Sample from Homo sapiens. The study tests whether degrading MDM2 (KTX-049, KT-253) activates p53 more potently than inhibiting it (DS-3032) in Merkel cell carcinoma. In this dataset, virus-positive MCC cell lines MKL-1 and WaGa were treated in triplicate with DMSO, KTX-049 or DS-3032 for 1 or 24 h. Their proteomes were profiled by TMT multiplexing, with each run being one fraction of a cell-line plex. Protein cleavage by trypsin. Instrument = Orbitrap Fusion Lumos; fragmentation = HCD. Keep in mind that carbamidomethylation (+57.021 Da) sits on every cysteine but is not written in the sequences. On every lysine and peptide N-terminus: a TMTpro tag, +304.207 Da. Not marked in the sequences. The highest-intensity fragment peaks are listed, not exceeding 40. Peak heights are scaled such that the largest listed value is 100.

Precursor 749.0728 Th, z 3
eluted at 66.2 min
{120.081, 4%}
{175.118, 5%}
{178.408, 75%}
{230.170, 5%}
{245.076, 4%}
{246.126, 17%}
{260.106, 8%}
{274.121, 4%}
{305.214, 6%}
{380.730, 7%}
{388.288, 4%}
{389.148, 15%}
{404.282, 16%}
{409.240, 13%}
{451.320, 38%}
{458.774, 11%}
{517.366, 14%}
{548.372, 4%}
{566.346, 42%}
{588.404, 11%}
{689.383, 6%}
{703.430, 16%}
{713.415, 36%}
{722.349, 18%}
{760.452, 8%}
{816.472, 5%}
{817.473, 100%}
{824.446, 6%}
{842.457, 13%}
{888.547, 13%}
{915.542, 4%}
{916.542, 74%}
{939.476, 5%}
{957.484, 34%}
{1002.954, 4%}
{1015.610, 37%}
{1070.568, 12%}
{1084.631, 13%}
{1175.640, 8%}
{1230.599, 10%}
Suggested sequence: VLADGGVVCIDEFDK, probability 99%
Mods: only the fixed ones
Elemental formula: C87[13C]14H163N19[15N]4O31S
Calculated monoisotopic mass: 2244.1957 Da
Intensity explained: 76%
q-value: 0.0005
Taxon: Homo sapiens
Cleavage: one end was not made by the enzyme
Order not shown by the fragments: none
Explained peaks:
817.473 → b6
916.542 → b7
566.346 → y2
451.320 → y1
1015.610 → b8
713.415 → y3
957.484 → y5
246.126 → internal CI-CO
703.430 → b4
404.282 → b1
389.148 → internal CID
517.366 → b2
842.457 → y4
888.547 → a7
1070.568 → y6
588.404 → b3
1230.599 → y7
1175.640 → b9
760.452 → b5
260.106 → internal VC
305.214 → whole tag
824.446 → y4-H2O
939.476 → y5-H2O
120.081 → immonium F
245.076 → internal DE
274.121 → internal CI